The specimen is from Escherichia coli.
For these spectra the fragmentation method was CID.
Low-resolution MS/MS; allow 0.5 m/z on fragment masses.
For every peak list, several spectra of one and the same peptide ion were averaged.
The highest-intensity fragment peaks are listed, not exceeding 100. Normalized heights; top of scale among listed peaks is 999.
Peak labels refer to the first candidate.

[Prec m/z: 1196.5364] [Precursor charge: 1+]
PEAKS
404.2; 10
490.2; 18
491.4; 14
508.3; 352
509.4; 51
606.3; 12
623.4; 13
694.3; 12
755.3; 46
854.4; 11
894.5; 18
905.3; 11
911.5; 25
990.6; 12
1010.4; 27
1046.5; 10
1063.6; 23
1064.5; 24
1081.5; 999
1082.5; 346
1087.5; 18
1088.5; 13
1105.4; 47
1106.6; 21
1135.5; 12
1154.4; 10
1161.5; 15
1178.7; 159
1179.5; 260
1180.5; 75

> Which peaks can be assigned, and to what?
508.3 [y4], 911.5 [y8], 1010.4 [y9 +V], 1081.5 [y10 +A], 1178.7 [precursor-H2O], 1179.5 [precursor-NH3], 509.4 [y4 M+1], 1082.5 [y10 M+1]

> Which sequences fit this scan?
DAVGC[Carbamidomethyl]ADSFVR (99%)

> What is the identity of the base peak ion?
That peak, m/z 1081.5, is y10: the last 10 residues (AVGCADSFVR), charge 1+.

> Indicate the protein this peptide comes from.
Uncharacterized protein YgaM (ygaM, P0ADQ7), residues 73 to 83.